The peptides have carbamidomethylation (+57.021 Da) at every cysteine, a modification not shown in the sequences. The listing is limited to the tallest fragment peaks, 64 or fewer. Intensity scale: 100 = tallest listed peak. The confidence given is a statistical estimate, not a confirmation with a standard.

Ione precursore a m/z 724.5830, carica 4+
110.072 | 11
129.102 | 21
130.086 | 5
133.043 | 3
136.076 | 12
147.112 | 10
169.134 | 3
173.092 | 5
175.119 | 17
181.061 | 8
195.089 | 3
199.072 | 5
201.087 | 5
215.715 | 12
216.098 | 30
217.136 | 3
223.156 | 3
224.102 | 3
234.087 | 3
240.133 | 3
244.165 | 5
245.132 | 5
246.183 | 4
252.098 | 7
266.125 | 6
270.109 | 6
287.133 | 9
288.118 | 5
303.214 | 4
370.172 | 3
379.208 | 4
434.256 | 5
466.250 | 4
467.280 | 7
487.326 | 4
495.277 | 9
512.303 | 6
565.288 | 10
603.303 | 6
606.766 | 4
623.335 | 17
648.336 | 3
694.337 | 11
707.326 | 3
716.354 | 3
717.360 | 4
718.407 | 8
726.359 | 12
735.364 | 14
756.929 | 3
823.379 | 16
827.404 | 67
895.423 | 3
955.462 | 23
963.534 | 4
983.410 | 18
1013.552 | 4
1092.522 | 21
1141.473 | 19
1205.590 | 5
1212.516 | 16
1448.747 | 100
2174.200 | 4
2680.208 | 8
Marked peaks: 175.119 = y1, 303.214 = y2, 434.256 = y3, 565.288 = y4, 694.337 = y5, 823.379 = y6, 983.410 = y7, 1141.473 = y9, 1212.516 = y10, 606.766 = y10^2, 2680.208 = y24, 216.098 = b2, 287.133 = b3, 199.072 = b2-17, 270.109 = b3-17, 288.118 = internal-ETG, 110.072 = Imm-H, 133.043 = Imm-C(cam), 136.076 = Imm-Y
Proposed sequence: SQAETGEIKGHYLN[Ammonia-loss]ATAGTCEEMMKR (doubtful)

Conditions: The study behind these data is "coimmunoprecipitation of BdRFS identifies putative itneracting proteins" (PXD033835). This sample is of Brachypodium distachyon origin. Recorded for this sample: material: leaf; health: healthy; extract: co-immunoprecipitation eluate, in-gel trypsin digest. Digestion was done with trypsin. The instrument used was Q Exactive HF. Where isotope peaks gave a fragment's charge, it was converted to its singly charged m/z.